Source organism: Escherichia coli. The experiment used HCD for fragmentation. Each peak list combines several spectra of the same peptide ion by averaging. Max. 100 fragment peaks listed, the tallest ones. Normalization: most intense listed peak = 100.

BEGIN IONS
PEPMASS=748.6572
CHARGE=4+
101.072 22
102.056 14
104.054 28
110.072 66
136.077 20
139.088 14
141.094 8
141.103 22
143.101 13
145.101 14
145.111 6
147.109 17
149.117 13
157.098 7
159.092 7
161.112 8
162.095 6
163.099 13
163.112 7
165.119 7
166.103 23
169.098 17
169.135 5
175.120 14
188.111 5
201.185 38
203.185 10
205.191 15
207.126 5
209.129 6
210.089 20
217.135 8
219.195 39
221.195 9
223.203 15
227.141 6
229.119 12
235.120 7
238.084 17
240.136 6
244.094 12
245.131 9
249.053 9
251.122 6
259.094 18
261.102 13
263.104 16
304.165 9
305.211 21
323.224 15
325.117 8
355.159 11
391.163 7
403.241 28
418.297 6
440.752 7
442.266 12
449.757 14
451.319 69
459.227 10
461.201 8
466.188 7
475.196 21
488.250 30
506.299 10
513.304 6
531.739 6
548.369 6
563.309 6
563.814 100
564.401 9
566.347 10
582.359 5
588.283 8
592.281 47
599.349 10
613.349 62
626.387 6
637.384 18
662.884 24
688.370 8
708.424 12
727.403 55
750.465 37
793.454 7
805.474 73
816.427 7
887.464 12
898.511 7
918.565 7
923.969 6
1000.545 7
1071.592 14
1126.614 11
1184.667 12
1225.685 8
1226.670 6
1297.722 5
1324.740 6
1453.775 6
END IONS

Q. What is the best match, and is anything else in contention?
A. [iTRAQ8plex]-HALGSQIDVVEMFDQVIPAADK[iTRAQ8plex]
Probability correct: 99%

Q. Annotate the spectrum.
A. 101.07 (imm(Q)), 102.06 (imm(E)), 104.05 (imm(M)), 110.07 (imm(H)), 141.10 (internal PA-CO), 169.10 (internal PA), 229.12 (internal ID), 240.14 (internal PAA), 244.09 (internal DQ), 263.10 (internal FD), 305.21 (whole tag), 355.16 (internal PAAD), 391.16 (internal FDQ), 403.24 (y5++), 440.75 (b6-H2O++), 442.27 (b1), 449.76 (b6++), 451.32 (y1), 459.23 (internal VVEM), 506.30 (b7++), 513.30 (b2), 563.81 (b8++), 566.35 (y2), 613.35 (b9++), 626.39 (b3), 637.38 (y3), 662.88 (b10++), 708.42 (y4), 727.40 (b11++), 805.47 (y5), 898.51 (b6), 918.57 (y6), 923.97 (b14++), 1126.61 (b8), 1225.69 (b9), 1226.67 (b9 13C), 1324.74 (b10)

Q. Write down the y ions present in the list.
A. y1, y2, y3, y4, y5 and y6.

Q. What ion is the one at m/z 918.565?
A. You are looking at y6 at m/z 918.565, which corresponds to the last 6 residues (IPAADK), charge 1+.

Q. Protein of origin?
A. Dihydrolipoyl dehydrogenase (lpdA, P0A9P0), residues 195 to 216.

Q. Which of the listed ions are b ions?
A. b1, b2, b3, b6, b7, b8, b9, b10, b11 and b14.